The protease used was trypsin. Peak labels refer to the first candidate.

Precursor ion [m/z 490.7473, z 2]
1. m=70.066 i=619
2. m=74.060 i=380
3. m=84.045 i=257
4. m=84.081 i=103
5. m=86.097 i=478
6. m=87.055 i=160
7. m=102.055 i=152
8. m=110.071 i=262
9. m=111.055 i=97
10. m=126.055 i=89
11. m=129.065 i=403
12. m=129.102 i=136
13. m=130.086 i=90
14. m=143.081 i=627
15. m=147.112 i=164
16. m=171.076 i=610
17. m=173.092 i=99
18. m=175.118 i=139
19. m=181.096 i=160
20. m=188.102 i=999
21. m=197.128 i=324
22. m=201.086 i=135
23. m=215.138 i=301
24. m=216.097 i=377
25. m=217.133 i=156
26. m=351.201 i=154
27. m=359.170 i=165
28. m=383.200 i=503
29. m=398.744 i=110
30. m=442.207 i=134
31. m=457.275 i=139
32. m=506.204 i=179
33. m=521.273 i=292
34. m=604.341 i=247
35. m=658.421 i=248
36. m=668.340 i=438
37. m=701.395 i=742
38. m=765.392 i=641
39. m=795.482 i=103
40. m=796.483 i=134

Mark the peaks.
147.11: y1+, 521.27: y4+, 668.34: y5+, 765.39: y6+, 383.20: y6++, 216.10: b2+, 129.10: y1-H2O+, 130.09: y1-NH3+, 457.28: y4-CH4SO+, 604.34: y5-CH4SO+, 701.40: y6-CH4SO+, 351.20: y6-CH4SO++, 442.21: b4-H2O+, 87.06: a1+, 188.10: a2+, 359.17: int PFN, 506.20: int PFNM[Oxidation], 70.07: imm. P, 74.06: imm. T, 84.08: imm. K-NH3, 86.10: imm. L/I

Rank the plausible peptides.
NTPFNM[Oxidation]LK
How sure: 99%
Also possible: none found